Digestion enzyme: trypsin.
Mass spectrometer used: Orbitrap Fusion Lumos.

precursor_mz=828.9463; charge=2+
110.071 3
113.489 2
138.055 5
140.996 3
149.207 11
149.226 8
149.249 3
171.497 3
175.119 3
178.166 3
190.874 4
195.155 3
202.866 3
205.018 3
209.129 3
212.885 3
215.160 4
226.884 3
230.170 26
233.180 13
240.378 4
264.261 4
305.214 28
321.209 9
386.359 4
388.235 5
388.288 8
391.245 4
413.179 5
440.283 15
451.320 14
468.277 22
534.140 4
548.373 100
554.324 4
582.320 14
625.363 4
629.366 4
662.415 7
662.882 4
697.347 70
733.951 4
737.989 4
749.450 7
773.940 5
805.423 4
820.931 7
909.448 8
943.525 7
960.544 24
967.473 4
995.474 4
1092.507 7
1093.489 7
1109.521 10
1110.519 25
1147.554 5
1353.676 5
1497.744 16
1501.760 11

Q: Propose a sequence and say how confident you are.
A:
#1 (tmtpro)-YNDPNSNPK(tmtpro), probability 99%

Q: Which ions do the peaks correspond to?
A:
305.21  whole tag
413.18  int PNSN
440.28  a1
451.32  y1
468.28  b1
548.37  y2
554.32  a2
582.32  b2
662.42  y3
697.35  b3
749.45  y4
943.53  y6-NH3
960.54  y6
995.47  b6
1109.52  b7

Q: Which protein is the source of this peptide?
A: Electrogenic aspartate/glutamate antiporter SLC25A12, mitochondrial (Slc25a12, Q8BH59), residues 47 to 55.